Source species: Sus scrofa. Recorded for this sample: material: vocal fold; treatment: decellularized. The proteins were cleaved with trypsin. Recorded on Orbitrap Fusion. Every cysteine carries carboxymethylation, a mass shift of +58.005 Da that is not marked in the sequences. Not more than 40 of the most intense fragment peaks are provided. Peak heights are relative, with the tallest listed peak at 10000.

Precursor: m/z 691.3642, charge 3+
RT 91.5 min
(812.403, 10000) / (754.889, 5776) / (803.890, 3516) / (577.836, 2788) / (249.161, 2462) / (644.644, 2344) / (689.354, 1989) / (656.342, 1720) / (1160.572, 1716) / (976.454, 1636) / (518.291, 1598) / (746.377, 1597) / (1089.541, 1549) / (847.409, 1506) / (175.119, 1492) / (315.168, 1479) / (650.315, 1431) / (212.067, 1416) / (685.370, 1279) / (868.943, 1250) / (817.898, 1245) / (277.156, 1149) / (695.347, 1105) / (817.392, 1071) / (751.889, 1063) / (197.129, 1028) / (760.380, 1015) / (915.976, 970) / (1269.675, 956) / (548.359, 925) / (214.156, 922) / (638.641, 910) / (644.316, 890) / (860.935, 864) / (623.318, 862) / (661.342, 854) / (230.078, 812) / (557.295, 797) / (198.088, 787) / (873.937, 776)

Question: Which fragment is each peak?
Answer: {"175.12": "y1", "623.32": "y5", "760.38": "y6", "847.41": "y7", "976.45": "y8", "1089.54": "y9", "1160.57": "y10", "695.35": "y12^2", "751.89": "y13^2", "915.98": "y17^2", "214.16": "a2", "685.37": "precursor-18^3"}

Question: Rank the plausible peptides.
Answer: {"QLAGSLLTQALESHAETFR": "99%"}